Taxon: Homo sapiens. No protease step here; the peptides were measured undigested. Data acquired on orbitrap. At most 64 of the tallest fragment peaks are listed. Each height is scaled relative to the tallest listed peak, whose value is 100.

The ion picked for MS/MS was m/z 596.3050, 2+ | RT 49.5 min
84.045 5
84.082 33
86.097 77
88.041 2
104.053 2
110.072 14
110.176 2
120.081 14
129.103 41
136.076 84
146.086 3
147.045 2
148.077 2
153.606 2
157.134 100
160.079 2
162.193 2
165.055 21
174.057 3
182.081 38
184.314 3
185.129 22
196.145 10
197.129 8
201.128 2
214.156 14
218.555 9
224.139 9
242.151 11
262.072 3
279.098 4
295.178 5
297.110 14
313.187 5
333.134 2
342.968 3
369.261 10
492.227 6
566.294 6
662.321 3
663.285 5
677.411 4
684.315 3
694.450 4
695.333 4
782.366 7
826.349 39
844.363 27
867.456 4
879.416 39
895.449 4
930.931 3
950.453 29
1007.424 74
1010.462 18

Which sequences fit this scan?
QLAPSEERVY
Chance of being right: 0.99

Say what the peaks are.
182.08,y1+
566.29,y4+
695.33,y5+
782.37,y6+
879.42,y7+
950.45,y8+
242.15,b2+
313.19,b3+
224.14,b2-H2O+
295.18,b3-H2O+
214.16,a2+
84.05,Imm-E-H2O
86.10,Imm-L/I
136.08,Imm-Y

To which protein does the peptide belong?
Renin receptor (ATP6AP2, O75787), residues 126 to 135.

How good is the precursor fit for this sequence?
That is an error of +1.9 ppm, since the calculated m/z is 596.3039.

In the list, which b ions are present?
b2 and b3.

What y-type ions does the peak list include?
y1, y4, y5, y6, y7 and y8.